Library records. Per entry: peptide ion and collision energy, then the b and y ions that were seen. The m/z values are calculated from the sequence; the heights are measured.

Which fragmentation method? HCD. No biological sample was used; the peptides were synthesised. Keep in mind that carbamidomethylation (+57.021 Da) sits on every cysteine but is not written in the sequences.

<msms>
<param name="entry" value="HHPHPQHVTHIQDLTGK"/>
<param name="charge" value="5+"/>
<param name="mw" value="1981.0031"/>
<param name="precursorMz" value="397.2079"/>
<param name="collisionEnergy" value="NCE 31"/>
<productMz>138.066 147.113 153.095 204.134 255.122 275.125 305.182 338.186 367.678 372.178 403.532 418.266 436.207 441.227 456.251 483.913 485.741 491.932 506.775 509.237 522.255 533.293 536.265 604.795 624.838 661.352 734.348 774.436</productMz>
<y>8 33 2 57 9 100 72 8 13 4 14 10 26 3 8 8 14 3 8 27 47 18 22 21 4 17 10 11</y>
<label>"b2++" "y1" "y3++" "y2" "b4++" "b2" "y3" "y9+++" "b6++" "b3" "b10+++" "y4" "b7++" "b11+++" "y8++" "b12+++" "b8++" "y13+++" "y9++" "b4" "b13+++" "y5" "b9++" "b10++" "y11++" "y6" "b6" "y7"</label>
</msms>

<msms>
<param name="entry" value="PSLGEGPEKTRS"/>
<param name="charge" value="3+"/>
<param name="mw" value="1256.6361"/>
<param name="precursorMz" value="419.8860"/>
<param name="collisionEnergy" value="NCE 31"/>
<productMz>106.050 185.092 246.150 262.151 298.176 355.198 359.198 363.199 387.709 452.230 480.741 484.240 491.294 537.283 541.262 580.799 620.336 717.389 774.410 903.453 960.474</productMz>
<y>2 16 2 2 1 3 16 14 45 9 67 3 18 57 6 100 10 14 23 4 22</y>
<label>"y1" "b2" "y4++" "y2" "b3" "b4" "y6++" "y3" "y7++" "y8++" "y9++" "b5" "y4" "y10++" "b6" "y11++" "y5" "y6" "y7" "y8" "y9"</label>
</msms>

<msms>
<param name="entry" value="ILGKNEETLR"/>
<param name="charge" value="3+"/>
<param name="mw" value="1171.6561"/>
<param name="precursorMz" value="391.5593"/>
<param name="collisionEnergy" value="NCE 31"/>
<productMz>175.119 227.175 288.203 389.251 445.241 473.751 518.293 530.293 647.336 761.379 889.474 946.495</productMz>
<y>13 4 5 16 15 37 23 21 34 100 5 10</y>
<label>"y1" "b2" "y2" "y3" "y7++" "y8++" "y4" "y9++" "y5" "y6" "y7" "y8"</label>
</msms>

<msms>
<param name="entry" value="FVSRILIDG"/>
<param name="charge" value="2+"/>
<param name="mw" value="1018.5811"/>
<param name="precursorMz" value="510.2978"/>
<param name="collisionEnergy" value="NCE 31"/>
<productMz>191.066 247.144 302.184 304.150 358.726 490.277 603.361 716.445 773.452 829.529 872.520 944.556</productMz>
<y>50 15 7 7 5 10 22 93 100 49 17 5</y>
<label>"y2" "b2" "b5++" "y3" "b6++" "b4" "b5" "b6" "y7" "b7" "y8" "b8"</label>
</msms>

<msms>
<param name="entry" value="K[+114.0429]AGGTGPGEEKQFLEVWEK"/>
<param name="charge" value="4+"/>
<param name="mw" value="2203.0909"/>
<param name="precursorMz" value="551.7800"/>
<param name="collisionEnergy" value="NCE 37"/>
<productMz>147.113 276.155 314.182 371.204 428.225 462.235 529.273 540.275 561.303 586.294 627.807 690.346 740.369 761.383 803.430 809.909 950.498 998.454 1078.557 1126.549</productMz>
<y>64 38 25 25 19 100 23 12 51 83 12 89 14 28 40 13 41 9 17 11</y>
<label>"y1" "y2" "b2" "b3" "b4" "y3" "b5" "y13+++" "y4" "b6" "b12++" "y5" "b8" "y12++" "y6" "y13++" "y7" "b10" "y8" "b11"</label>
</msms>

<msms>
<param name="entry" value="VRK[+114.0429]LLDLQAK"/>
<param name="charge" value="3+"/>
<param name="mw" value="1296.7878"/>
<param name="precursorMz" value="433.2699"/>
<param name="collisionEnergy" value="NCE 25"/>
<productMz>147.113 218.150 230.150 249.661 256.177 287.663 306.203 344.205 346.208 362.745 420.259 459.293 476.801 498.315 521.816 574.320 599.867 611.399 687.404 724.483 800.488 839.510</productMz>
<y>4 8 1 2 3 1 17 4 8 16 8 30 2 7 3 100 10 20 48 3 3 2</y>
<label>"y1" "y2" "y4++" "b3++" "b2" "y5++" "b4++" "y6++" "y3" "b5++" "b6++" "y4" "b7++" "b3" "y8++" "y5" "y9++" "b4" "y6" "b5" "y7" "b6"</label>
</msms>

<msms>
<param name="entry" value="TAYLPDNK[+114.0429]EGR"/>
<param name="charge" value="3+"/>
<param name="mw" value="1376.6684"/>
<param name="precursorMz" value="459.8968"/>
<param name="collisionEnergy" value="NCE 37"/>
<productMz>173.092 175.119 232.140 336.155 361.183 449.239 465.225 521.767 546.292 603.321 717.364 775.362 832.391 929.444 1042.528</productMz>
<y>38 31 37 20 43 2 62 2 3 23 60 8 64 100 3</y>
<label>"b2" "y1" "y2" "b3" "y3" "b4" "y7++" "y8++" "b5" "y4" "y5" "b7" "y6" "y7" "y8"</label>
</msms>

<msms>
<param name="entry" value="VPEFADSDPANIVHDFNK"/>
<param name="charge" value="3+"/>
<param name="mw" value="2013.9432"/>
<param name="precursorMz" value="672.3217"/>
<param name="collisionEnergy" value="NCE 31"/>
<productMz>147.113 197.128 261.156 326.171 330.659 380.193 408.224 436.735 473.239 493.756 523.251 529.275 544.277 577.801 635.315 659.304 660.310 678.831 736.344 746.336 759.378 771.863 804.370 845.397 861.362 872.462 909.918 958.445 986.505 1029.452 1057.542 1143.495 1154.595 1269.622 1356.654 1471.681</productMz>
<y>29 34 17 31 16 13 24 7 11 15 34 5 9 100 10 11 82 15 22 4 71 31 3 43 70 22 20 8 31 11 10 13 36 4 3 3</y>
<label>"y1" "b2" "y2" "b3" "y5++" "y6++" "y3" "y7++" "b4" "y8++" "y4" "y9++" "b5" "y10++" "y11++" "b6" "y5" "y12++" "y13++" "b7" "y6" "y14++" "b15++" "y15++" "b8" "y7" "y16++" "y17++" "y8" "b10" "y9" "b11" "y10" "y11" "y12" "y13"</label>
</msms>

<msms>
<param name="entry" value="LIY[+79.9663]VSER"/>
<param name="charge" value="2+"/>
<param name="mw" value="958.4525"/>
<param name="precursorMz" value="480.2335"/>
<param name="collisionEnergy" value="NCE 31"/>
<productMz>175.119 227.175 304.162 391.194 423.691 470.205 490.262 733.292 846.376</productMz>
<y>10 10 3 12 22 8 22 100 24</y>
<label>"y1" "b2" "y2" "y3" "y6++" "b3" "y4" "y5" "y6"</label>
</msms>

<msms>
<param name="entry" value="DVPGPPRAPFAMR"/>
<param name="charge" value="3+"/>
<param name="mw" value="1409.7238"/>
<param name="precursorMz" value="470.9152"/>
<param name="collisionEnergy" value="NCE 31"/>
<productMz>175.119 215.103 377.197 473.258 521.784 524.265 550.295 598.821 621.318 692.355</productMz>
<y>7 6 1 11 39 1 77 100 2 2</y>
<label>"y1" "b2" "y3" "y8++" "y9++" "y4" "y10++" "y11++" "y5" "y6"</label>
</msms>

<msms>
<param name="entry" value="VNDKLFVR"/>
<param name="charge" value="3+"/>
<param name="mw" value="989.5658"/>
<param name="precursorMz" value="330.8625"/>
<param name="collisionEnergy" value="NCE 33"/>
<productMz>175.119 274.187 331.721 389.235 421.256 534.340 662.435 777.462</productMz>
<y>86 15 7 7 75 100 33 32</y>
<label>"y1" "y2" "y5++" "y6++" "y3" "y4" "y5" "y6"</label>
</msms>

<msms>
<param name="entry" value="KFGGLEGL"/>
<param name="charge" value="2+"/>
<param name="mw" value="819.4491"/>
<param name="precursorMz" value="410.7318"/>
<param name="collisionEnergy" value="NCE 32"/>
<productMz>132.102 189.123 276.171 316.674 318.166 333.192 390.214 503.298 632.340 689.362</productMz>
<y>100 99 6 1 3 6 13 40 21 22</y>
<label>"y1" "y2" "b2" "b6++" "y3" "b3" "b4" "b5" "b6" "b7"</label>
</msms>